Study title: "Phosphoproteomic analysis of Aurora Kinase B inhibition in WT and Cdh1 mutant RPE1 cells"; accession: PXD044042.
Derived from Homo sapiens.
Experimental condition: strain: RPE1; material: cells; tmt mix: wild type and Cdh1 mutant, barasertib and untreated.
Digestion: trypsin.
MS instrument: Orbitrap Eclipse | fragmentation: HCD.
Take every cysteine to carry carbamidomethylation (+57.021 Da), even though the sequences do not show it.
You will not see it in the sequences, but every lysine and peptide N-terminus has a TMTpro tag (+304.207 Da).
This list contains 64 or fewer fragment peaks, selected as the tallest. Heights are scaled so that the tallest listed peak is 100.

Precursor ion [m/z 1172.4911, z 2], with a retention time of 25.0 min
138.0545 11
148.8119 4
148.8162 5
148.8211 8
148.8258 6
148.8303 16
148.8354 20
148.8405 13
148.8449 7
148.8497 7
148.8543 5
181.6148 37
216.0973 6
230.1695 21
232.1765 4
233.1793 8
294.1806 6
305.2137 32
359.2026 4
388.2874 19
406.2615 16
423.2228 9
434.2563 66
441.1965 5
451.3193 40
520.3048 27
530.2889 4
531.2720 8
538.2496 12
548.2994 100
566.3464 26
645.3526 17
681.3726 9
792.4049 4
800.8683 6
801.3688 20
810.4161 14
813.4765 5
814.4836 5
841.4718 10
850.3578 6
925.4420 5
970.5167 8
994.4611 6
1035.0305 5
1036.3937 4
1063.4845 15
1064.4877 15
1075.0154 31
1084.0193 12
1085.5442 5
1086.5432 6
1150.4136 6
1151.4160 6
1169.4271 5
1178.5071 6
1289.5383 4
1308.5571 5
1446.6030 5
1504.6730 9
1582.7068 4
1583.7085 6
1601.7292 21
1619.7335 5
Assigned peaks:
m/z 451.32: y1 +K
m/z 566.35: y2 +D
m/z 681.37: y3 +D
m/z 810.42: y4 +E
m/z 925.44: y5 +D
m/z 434.26: b1 +E
m/z 548.30: b2 +N
m/z 645.35: b3 +P
m/z 841.47: b5 +PV
m/z 970.52: b6 +E
m/z 1085.54: b7 +D
m/z 792.40: y4-18
m/z 994.46: y6-98
m/z 530.29: b2-18
m/z 531.27: b2-17
m/z 406.26: a1
m/z 520.30: a2
m/z 813.48: a5
m/z 294.18: internal-PPV
m/z 423.22: internal-PPVE
m/z 441.20: internal-PVED
m/z 538.25: internal-PPVED
m/z 305.21: cleaved tag
Interpretation: ENPPVEDS[+79.9663]S[+79.9663]DEDDK 99%
Formula: C78[13C]14H146N18[15N]4O44P2; Calculated monoisotopic mass: 2342.9690 Da; Mass error: -0.6 ppm; Matched intensity: 51%; Bond coverage: 11 of 13; Source protein: Dolichyl-diphosphooligosaccharide--protein glycosyltransferase subunit STT3B (STT3B, Q8TCJ2); Protein positions: 491-504